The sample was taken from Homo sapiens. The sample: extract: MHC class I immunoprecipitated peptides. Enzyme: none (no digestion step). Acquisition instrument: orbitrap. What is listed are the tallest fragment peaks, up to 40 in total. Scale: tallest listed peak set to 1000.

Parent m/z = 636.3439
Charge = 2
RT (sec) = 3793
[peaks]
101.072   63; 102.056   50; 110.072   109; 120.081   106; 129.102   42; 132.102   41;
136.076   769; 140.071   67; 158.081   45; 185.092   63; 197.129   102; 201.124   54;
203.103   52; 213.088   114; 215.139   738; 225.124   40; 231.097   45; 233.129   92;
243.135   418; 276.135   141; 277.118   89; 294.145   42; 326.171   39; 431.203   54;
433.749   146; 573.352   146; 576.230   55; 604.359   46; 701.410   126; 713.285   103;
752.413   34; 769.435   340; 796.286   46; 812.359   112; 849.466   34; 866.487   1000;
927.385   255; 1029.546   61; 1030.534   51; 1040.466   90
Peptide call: EIYPPKLHQF (confidence 0.99)
Calculated mass: 1270.6710 Da; Explained intensity: 76%; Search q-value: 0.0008; Organism: Homo sapiens
What each peak is:
mz,ion
866.487,y7
136.076,Y immonium
215.139,a2
243.135,b2
769.435,y6
433.749,y7++
573.352,int PPKLH
276.135,y2-H2O
701.410,int PPKLHQ
110.072,H immonium
120.081,F immonium
277.118,y2-NH3
101.072,Q immonium
1029.546,y8
431.203,y3
102.056,a1
604.359,int PKLHQ
294.145,y2
225.124,b2-H2O
752.413,y6-NH3
849.466,y7-NH3